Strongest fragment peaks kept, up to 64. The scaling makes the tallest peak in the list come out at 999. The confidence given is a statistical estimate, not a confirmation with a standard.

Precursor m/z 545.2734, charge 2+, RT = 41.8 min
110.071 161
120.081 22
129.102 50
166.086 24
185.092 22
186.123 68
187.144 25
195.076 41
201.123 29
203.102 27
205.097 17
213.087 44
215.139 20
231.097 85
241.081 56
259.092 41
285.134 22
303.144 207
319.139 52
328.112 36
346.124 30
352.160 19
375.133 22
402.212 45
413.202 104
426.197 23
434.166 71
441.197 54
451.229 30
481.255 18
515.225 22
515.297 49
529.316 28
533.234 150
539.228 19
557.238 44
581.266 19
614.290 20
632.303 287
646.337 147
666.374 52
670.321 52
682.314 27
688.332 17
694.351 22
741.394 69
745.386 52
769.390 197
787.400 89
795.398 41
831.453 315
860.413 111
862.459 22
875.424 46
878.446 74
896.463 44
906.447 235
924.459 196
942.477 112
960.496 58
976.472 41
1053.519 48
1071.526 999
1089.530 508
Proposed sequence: EEGKMLVHF, confident, 99%
Formula: C49H76N12O14S
Theoretical neutral mass: 1088.5325 Da
Backbone bonds with an ion: 7 of 8
From protein: PHD finger protein 20-like protein 1 (PHF20L1, A8MW92)
Protein positions: 39-47
Taxon: Homo sapiens
Precursor neutral mass: 1088.532 Da
Order not fixed by the main ion series: G3-K4
Ions assigned: 166.09 (y1 +F) | 303.14 (y2 +H) | 402.21 (y3 +V) | 515.30 (y4 +L) | 646.34 (y5 +M) | 831.45 (y7 +GK) | 960.50 (y8 +E) | 259.09 (b2 +EE) | 688.33 (b6) | 787.40 (b7 +V) | 924.46 (b8 +H) | 285.13 (y2-H2O) | 942.48 (y8-H2O) | 241.08 (b2-H2O) | 426.20 (b4-H2O) | 557.24 (b5-H2O) | 670.32 (b6-H2O) | 769.39 (b7-H2O) | 906.45 (b8-H2O) | 231.10 (a2) | 896.46 (a8) | 1089.53 (precursor) | 481.26 (internal-MLVH) | 110.07 (immonium H) | 120.08 (immonium F)
Looks chimeric with: ETDIVVDHY (2+), giving 319.14 (y2) | 346.12 (b3) | 434.17 (y3) | 533.23 (y4) | 632.30 (y5) | 745.39 (y6) | 860.41 (y7)

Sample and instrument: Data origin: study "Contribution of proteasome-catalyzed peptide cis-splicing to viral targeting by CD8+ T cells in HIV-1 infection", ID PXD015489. The sample originates from Homo sapiens. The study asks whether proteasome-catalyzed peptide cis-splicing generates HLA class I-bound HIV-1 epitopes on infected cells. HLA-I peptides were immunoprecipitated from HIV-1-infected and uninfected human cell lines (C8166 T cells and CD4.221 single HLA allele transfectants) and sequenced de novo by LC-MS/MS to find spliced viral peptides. Cells lysed, HLA-I complexes immunoprecipitated with W6/32, peptides acid-eluted, RP-HPLC fractionated (odd/even pools without beta2-microglobulin), label-free LC-MS/MS on Orbitrap Fusion Lumos with de novo sequencing. Experimental condition: strain: C8166; material: T cell line cells; treatment: HIV-1 IIIB infection; extract: HLA class I-bound peptides (W6/32 immunoprecipitation). The samples were not digested with a protease. The mass spectrometer was Orbitrap Fusion Lumos.